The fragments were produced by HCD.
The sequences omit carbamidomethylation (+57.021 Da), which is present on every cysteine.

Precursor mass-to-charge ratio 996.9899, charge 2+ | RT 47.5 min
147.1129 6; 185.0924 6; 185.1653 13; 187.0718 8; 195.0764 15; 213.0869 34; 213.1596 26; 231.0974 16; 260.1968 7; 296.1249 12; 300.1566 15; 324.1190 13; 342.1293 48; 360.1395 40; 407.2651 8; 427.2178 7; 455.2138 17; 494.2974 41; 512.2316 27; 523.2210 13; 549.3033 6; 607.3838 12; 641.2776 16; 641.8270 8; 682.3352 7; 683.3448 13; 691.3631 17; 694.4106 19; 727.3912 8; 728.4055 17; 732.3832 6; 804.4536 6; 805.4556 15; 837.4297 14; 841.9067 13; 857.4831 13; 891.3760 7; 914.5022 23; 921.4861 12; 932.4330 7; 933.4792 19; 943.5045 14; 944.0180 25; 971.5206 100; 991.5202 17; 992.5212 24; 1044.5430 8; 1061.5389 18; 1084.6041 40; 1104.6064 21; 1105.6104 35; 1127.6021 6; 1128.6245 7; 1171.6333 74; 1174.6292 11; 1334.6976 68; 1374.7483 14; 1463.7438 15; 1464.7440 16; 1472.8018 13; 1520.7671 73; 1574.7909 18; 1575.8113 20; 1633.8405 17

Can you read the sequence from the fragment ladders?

The precursor appears at m/z 996.9899 with charge 2+; its neutral mass is 1991.965 Da.

y ladder from the C-terminus, baseline water + proton = 19.018:
y1 147.1129: +128.0951 = K
y2 260.1968: +113.0839 = L/I
y3 407.2651: +147.0683 = F
y4 494.2974: +87.0323 = S
y5 607.3838: +113.0864 = L/I
y6 694.4106: +87.0268 = S
y7 857.4831: +163.0725 = Y
y8 914.5022: +57.0191 = G
y9 971.5206: +57.0184 = G
y10 1084.6041: +113.0835 = L/I
y11 1171.6333: +87.0292 = S
y12 1334.6976: +163.0643 = Y
y13 1463.7438: +129.0462 = E
y14 1520.7671: +57.0233 = G
y15 1633.8405: +113.0734 = L/I
Gap from the last y ion to MH+: 359.13 = unidentified residues

b-ion series, N-terminus onward, starting at 1.007 (a proton):
b2 231.0974: +230.0901 = maybe E + T, or M + V; order not shown
b3 360.1395: +129.0421 = E

Reading, N- to C-terminus: (230.0901 Da)ELGEYSLGGYSLSFLK (unresolved stretches are given as masses). Any L could be I.

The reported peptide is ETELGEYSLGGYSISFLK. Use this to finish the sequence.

230.0901 Da is ET, whose residues add up to 230.090.
Total: 1991.973 Da calculated, 1991.965 Da from the precursor.

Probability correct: 0.99
What each peak is: y1 147.1129 | internal GE 187.0718 | b2-H2O 213.0869 | b2 231.0974 | y2 260.1968 | internal ELG 300.1566 | b3-H2O 342.1293 | b3 360.1395 | y3 407.2651 | b4-H2O 455.2138 | y4 494.2974 | b5-H2O 512.2316 | y5 607.3838 | b6-H2O 641.2776 | y6 694.4106 | y13++ 732.3832 | y7 857.4831 | b8-H2O 891.3760 | y8 914.5022 | y9 971.5206 | y10 1084.6041 | y11 1171.6333 | y12 1334.6976 | y13 1463.7438 | y13 iso1 1464.7440 | y14 1520.7671 | y15 1633.8405